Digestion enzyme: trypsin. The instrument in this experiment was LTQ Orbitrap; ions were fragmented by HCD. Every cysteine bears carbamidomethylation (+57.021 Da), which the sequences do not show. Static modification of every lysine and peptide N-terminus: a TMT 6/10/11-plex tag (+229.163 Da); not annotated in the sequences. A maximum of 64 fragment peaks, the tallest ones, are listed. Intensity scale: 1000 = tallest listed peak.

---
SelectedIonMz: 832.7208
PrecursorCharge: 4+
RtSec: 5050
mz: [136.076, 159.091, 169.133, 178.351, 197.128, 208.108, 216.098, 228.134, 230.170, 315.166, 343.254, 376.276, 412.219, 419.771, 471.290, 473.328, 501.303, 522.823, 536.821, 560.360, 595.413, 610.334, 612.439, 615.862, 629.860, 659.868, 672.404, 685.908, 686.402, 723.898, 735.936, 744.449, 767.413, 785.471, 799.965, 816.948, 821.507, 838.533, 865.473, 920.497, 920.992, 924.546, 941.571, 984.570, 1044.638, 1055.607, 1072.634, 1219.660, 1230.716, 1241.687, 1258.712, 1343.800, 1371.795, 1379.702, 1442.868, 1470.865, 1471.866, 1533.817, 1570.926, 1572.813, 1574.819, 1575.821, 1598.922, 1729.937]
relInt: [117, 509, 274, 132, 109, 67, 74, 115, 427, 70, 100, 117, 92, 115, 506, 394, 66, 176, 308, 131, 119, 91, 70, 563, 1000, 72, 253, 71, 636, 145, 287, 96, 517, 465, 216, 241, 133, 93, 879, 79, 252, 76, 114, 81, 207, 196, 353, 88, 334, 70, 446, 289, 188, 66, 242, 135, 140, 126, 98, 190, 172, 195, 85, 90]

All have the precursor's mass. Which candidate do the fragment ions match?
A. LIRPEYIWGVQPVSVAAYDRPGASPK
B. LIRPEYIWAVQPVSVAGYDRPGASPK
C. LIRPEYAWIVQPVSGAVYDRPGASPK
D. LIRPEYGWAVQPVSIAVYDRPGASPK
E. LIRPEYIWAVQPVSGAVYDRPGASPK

(C)
Matched b and y ions by option: 13 for A, 25 for B, 30 for C, 14 for D and 26 for E.

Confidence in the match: 0.99
Matched peaks: 136.08 (imm(Y)), 159.09 (imm(W)), 169.13 (internal-PV-CO), 197.13 (internal-PV), 216.10 (internal-SGA), 228.13 (internal-VQ), 230.17 (tag ion), 315.17 (internal-VSGA), 343.25 (b1), 376.28 (y1), 412.22 (internal-QPVS), 419.77 (b5²⁺), 471.29 (y7²⁺), 473.33 (y2), 501.30 (b6²⁺), 536.82 (b7²⁺), 560.36 (y3), 595.41 (b3-NH3), 610.33 (y9²⁺), 612.44 (b3), 629.86 (b8²⁺), 659.87 (y10²⁺), 686.40 (b9²⁺), 723.90 (y12²⁺), 735.94 (b10²⁺), 767.41 (y13²⁺), 785.47 (y6), 799.97 (b11²⁺), 816.95 (y14²⁺), 821.51 (b5-NH3), 838.53 (b5), 865.47 (y15²⁺), 920.50 (y16-H2O²⁺), 920.99 (y16-NH3²⁺), 924.55 (y7-NH3), 941.57 (y7), 984.57 (b6-NH3), 1044.64 (a7), 1055.61 (b7-NH3), 1072.63 (b7), 1219.66 (y9), 1230.72 (a8), 1241.69 (b8-NH3), 1258.71 (b8), 1343.80 (a9), 1371.80 (b9), 1442.87 (a10), 1470.87 (b10), 1471.87 (b10 isotope), 1533.82 (y13), 1570.93 (a11), 1598.92 (b11), 1729.94 (y15)